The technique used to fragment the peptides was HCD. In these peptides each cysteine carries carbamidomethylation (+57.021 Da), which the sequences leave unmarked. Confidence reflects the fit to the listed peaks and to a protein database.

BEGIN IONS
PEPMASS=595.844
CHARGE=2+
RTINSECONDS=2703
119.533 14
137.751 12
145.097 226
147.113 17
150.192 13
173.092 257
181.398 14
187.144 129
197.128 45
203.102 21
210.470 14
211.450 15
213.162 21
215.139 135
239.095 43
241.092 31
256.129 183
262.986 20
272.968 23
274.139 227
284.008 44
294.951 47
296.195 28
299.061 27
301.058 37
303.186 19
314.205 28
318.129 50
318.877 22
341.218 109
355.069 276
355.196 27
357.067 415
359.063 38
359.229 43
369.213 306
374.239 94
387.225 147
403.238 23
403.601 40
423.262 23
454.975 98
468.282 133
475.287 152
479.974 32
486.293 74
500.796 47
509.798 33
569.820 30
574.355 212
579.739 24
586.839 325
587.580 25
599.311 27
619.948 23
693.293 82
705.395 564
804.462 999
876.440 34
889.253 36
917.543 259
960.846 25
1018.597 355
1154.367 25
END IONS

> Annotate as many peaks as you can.
145.097 [a2], 147.113 [y1], 173.092 [b2], 187.144 [TI-CO internal], 197.128 [TI-H2O internal], 215.139 [TI internal], 256.129 [b3-H2O], 274.139 [b3], 296.195 [TIV-H2O internal], 314.205 [TIV internal], 359.229 [a4], 369.213 [b4-H2O], 374.239 [y3], 387.225 [b4], 468.282 [b5-H2O], 475.287 [y4], 486.293 [b5], 500.796 [y9-H2O(2+)], 509.798 [y9(2+)], 574.355 [y5], 586.839 [p-H2O(2+)], 705.395 [y6], 804.462 [y7], 917.543 [y8], 1018.597 [y9]

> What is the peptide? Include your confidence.
TATIVMVTNLK [very high]

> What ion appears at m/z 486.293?
The peak at m/z 486.293 is b5: the first 5 residues (TATIV), charge 1+.